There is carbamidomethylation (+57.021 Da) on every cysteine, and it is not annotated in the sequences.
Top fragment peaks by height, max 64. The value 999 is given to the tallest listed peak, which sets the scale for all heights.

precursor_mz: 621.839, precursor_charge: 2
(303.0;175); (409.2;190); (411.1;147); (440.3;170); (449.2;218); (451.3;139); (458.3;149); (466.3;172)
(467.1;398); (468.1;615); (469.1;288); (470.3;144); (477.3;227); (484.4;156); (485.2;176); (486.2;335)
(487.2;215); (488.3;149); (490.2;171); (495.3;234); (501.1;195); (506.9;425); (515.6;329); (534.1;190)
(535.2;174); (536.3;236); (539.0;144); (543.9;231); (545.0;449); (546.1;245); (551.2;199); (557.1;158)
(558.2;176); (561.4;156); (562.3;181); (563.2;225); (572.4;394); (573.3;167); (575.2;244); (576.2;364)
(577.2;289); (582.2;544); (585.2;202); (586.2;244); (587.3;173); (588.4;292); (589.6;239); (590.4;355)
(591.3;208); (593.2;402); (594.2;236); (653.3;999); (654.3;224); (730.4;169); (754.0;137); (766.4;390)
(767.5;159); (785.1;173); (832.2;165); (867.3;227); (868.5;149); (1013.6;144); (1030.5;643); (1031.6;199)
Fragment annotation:
- 495.3: y4
- 582.2: y5
- 653.3: y6
- 766.4: y7
- 867.3: y8
- 1030.5: y9
- 477.3: b4
- 590.4: b5
- 730.4: b7-H2O
- 572.4: y10²⁺ or b5-H2O
- 654.3: y6+i
- 767.5: y7+i
- 868.5: y8+i
- 1031.6: y9+i
Proposed sequence: VLYTLASNFSK
Confidence: confident, 99%
Runners-up: -
Elemental formula: C58H91N13O17 | Calculated monoisotopic mass: 1241.6656 Da | Intensity explained: 30% | Bond coverage: 6 of 10 | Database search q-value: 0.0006 | From protein: Clathrin heavy chain (TCDM_03193, V5BJW2) | Location: 1232-1242 | Species: Trypanosoma cruzi

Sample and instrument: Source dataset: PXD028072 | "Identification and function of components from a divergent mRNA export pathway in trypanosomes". Sample species: Trypanosoma cruzi Dm28c. Conditions of this sample: strain: Dm28c; genotype: wild type. Protease: trypsin. Recorded on LTQ Orbitrap XL ETD. Fragment m/z values are accurate only to about 0.5.